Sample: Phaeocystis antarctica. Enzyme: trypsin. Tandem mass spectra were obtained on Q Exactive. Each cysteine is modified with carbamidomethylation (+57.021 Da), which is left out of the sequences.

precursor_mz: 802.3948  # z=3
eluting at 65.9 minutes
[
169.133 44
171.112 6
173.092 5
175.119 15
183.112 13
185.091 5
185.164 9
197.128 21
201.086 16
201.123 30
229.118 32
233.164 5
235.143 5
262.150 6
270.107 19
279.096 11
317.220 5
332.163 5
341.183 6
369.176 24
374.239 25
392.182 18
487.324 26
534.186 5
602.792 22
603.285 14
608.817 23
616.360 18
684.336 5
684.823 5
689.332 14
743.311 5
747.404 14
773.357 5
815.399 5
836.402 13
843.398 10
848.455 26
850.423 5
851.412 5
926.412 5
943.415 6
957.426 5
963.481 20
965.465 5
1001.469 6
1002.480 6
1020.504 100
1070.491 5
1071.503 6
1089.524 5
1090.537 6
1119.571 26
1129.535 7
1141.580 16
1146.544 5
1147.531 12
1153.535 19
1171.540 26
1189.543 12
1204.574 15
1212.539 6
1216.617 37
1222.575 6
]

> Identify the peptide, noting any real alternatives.
IDYVNTHGTSTPVGDTMELGGIK - 0.99

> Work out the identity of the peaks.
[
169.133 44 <internal-PV-CO>
171.112 6 <internal-LG>
173.092 5 <?>
175.119 15 <?>
183.112 13 <?>
185.091 5 <?>
185.164 9 <?>
197.128 21 <internal-PV>
201.086 16 <?>
201.123 30 <a2>
229.118 32 <b2>
233.164 5 <?>
235.143 5 <?>
262.150 6 <?>
270.107 19 <?>
279.096 11 <internal-DY>
317.220 5 <y3>
332.163 5 <?>
341.183 6 <?>
369.176 24 <internal-PVGD>
374.239 25 <y4>
392.182 18 <b3>
487.324 26 <y5>
534.186 5 <?>
602.792 22 <?>
603.285 14 <?>
608.817 23 <y12(2+)>
616.360 18 <y6>
684.336 5 <b13-H2O(2+)>
684.823 5 <b13-NH3(2+)>
689.332 14 <?>
743.311 5 <?>
747.404 14 <y7>
773.357 5 <?>
815.399 5 <a7>
836.402 13 <?>
843.398 10 <b7>
848.455 26 <y8>
850.423 5 <y17(2+)>
851.412 5 <?>
926.412 5 <?>
943.415 6 <?>
957.426 5 <?>
963.481 20 <y9>
965.465 5 <?>
1001.469 6 <b9>
1002.480 6 <y10-H2O>
1020.504 100 <y10>
1070.491 5 <b10-H2O>
1071.503 6 <b10-H2O M+1>
1089.524 5 <?>
1090.537 6 <?>
1119.571 26 <y11>
1129.535 7 <?>
1141.580 16 <?>
1146.544 5 <y22(2+)>
1147.531 12 <?>
1153.535 19 <?>
1171.540 26 <b11-H2O>
1189.543 12 <b11>
1204.574 15 <?>
1212.539 6 <?>
1216.617 37 <y12>
1222.575 6 <?>
]

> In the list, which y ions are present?
y3, y4, y5, y6, y7, y8, y9, y10, y11, y12, y17 and y22.

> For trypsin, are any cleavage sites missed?
Zero.

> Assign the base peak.
Assignment for m/z 1020.504: y10, i.e. the last 10 residues (GDTMELGGIK), charge 1+.